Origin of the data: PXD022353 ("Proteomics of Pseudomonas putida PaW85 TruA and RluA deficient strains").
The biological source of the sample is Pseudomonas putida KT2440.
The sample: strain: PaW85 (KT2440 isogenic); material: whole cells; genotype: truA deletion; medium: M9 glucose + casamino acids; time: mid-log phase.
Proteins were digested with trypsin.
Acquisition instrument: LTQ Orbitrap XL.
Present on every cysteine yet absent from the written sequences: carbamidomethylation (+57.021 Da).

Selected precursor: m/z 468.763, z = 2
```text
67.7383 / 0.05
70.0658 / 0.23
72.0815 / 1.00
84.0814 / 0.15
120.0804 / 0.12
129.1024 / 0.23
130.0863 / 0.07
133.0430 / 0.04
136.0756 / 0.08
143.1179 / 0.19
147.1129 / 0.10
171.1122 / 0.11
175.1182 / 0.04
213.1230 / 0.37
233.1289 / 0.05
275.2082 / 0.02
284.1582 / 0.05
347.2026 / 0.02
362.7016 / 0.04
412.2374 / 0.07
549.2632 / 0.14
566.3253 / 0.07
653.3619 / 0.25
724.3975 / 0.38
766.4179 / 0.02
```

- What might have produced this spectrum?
  [Acetyl]-AVASGAYKK
Confidence: 99%

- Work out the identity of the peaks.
  72.0815 immonium V, 84.0814 immonium K-NH3, 129.1024 y1-H2O, 130.0863 y1-NH3, 136.0756 immonium Y, 143.1179 int(VA-CO), 147.1129 y1, 171.1122 int(VA), 213.1230 b2, 275.2082 y2, 284.1582 b3, 362.7016 y7++, 412.2374 y8++, 566.3253 y5, 653.3619 y6, 724.3975 y7

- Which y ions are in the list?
  y1, y2, y5, y6, y7 and y8.